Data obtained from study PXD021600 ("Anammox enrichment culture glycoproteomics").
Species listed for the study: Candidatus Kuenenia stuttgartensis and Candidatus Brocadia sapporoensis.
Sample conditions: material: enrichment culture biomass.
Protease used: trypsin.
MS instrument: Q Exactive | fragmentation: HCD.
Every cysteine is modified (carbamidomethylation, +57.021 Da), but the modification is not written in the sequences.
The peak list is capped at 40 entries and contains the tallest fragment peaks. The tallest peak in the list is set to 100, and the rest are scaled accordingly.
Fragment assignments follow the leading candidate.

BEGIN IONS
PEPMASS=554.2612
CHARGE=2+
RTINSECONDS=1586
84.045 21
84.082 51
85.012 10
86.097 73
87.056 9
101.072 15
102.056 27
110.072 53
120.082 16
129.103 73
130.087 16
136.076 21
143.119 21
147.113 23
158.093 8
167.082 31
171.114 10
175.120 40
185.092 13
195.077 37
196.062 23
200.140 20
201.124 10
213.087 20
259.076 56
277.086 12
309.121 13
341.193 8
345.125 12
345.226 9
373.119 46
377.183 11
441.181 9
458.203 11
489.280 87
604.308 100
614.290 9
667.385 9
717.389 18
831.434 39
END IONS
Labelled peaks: 84.045 (Imm-E-18), 86.097 (Imm-L/I), 87.056 (Imm-N), 102.056 (a1), 143.119 (internal GL-28), 158.093 (y1-17), 171.114 (internal GL), 175.120 (y1), 213.087 (b2-64), 259.076 (b2-18), 277.086 (b2), 345.226 (y3), 373.119 (b3-18), 489.280 (y5), 604.308 (y6), 717.389 (y7), 831.434 (y8)
Peptide matches:
  EM(+15.99)NIDGSGLR (prob. 99%)
Precursor error: +4.7 ppm
Intensity explained: 55%
Cleavages seen: 6 of 9
Species: Kuenenia stuttgartiensis
Peptide ends: one end was not made by the enzyme
Residues the ladder does not order: E1-M2, G6-S7, G8-L9